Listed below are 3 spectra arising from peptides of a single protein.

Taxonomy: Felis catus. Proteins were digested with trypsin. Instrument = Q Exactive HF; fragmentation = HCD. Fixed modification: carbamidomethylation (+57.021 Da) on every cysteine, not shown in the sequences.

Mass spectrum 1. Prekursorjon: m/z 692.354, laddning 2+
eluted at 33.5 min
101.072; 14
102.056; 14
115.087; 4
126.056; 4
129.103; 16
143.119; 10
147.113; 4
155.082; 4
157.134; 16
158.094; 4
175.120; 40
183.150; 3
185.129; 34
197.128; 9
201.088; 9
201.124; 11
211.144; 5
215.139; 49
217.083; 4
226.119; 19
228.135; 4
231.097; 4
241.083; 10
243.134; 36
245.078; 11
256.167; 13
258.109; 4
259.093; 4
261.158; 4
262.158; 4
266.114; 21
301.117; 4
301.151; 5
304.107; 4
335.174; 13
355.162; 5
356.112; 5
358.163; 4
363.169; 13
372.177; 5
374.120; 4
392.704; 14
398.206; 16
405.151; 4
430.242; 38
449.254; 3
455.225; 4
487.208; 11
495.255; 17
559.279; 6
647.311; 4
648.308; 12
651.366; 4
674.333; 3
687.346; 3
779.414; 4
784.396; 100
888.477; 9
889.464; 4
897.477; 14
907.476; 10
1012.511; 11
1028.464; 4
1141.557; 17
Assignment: LEEDLPQEPASR
Assignment confidence: good, 90%
Other possibilities: n/a
Assigned peaks: y7 784.40, a2 215.14, y1 175.12, y4 430.24, b2 243.13, int(PQ) 226.12, y10 1141.56, Imm-E 102.06, Imm-Q 101.07, y8 897.48, y7^2 392.70, y6-18^2 335.17, y9 1012.51, b4 487.21, int(ED) 245.08, int(EE-18) 241.08, y5 559.28, int(EED-18) 356.11, int(PQE) 355.16, int(LP) 211.14, b3 372.18, int(ED-28) 217.08, y1-17 158.09, int(EDL) 358.16, int(EED) 374.12, int(EE) 259.09, int(QE) 258.11, int(EE-28) 231.10, int(LP-28) 183.15, y6 687.35

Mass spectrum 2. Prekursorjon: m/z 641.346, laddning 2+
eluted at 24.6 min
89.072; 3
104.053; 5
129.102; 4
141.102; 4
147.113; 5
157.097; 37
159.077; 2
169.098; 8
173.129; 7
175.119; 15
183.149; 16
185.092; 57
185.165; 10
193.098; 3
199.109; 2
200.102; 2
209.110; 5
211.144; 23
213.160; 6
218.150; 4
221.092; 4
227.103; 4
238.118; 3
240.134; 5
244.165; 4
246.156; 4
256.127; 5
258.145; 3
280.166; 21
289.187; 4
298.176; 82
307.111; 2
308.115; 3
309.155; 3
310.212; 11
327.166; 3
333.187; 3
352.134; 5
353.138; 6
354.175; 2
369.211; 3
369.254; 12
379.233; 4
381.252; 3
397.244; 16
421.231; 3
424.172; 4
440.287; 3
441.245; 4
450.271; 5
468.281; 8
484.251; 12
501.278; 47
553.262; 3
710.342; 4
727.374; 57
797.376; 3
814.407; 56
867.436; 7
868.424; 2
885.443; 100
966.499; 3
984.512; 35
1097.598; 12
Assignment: SPLVASPEPASAR
Assignment confidence: firm, 99%
Other possibilities: n/a
Assigned peaks: y9 885.44, b3 298.18, b2 185.09, y7 727.37, y8 814.41, y5 501.28, a2 157.10, y10 984.51, int(PL) 211.14, b3-18 280.17, int(PL-28) 183.15, b4 397.24, y1 175.12, y5-17 484.25, y11 1097.60, int(PLV) 310.21, int(LV-28) 185.17, int(PA) 169.10, b5 468.28, y9-18 867.44, int(LV) 213.16, int(ASP) 256.13, b5-18 450.27, int(VAS-18) 240.13, int(PA-28) 141.10, int(PE) 227.10, y7-17 710.34, y2 246.16, b4-18 379.23, int(PASA) 327.17, int(ASP-18) 238.12, y10-18 966.50, a5 440.29, y8-17 797.38, int(VAS) 258.15, y3 333.19, int(PEPASA) 553.26, int(PLVA) 381.25, int(PE-28) 199.11, int(AS) 159.08, y9-17 868.42

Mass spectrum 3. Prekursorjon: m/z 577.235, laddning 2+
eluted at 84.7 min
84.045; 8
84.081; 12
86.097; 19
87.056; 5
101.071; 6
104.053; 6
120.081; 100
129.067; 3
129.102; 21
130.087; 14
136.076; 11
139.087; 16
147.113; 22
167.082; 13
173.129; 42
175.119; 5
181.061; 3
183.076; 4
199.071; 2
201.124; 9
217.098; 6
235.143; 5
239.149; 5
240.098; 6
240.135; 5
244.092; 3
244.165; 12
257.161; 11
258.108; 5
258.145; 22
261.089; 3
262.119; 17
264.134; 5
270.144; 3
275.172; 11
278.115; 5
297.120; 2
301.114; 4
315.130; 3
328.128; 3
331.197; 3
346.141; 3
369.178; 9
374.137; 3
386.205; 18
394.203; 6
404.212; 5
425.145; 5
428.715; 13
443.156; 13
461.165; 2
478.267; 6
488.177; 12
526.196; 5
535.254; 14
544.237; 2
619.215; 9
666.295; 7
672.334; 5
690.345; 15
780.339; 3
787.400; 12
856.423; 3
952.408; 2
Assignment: [Gln->pyro-Glu]-QDFNMMEQK
Assignment confidence: firm, 99%
Other possibilities: n/a
Assigned peaks: Imm-F 120.08, y2-17 258.15, y1 147.11, y1-18 129.10, y3-18 386.21, int(FN) 262.12, y4 535.25, y1-17 130.09, b4 488.18, Imm-K-17 84.08, y2 275.17, y2-18 257.16, b5 619.22, a1 84.05, y5 666.30, Imm-M 104.05, int(EQ-18) 240.10, Imm-Q 101.07, int(EQ) 258.11, Imm-N 87.06, y3 404.21, a3 346.14, int(ME) 261.09, b3 374.14, y6 780.34, a2 199.07

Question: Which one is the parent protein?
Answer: Class II aldolase/adducin N-terminal domain-containing protein (ADD1, A0ABI7ZVS1).

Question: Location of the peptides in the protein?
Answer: QDFNMMEQK (47-55), LEEDLPQEPASR (649-660), SPLVASPEPASAR (713-725).

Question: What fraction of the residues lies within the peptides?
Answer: Coverage = 34/770 residues = 4%.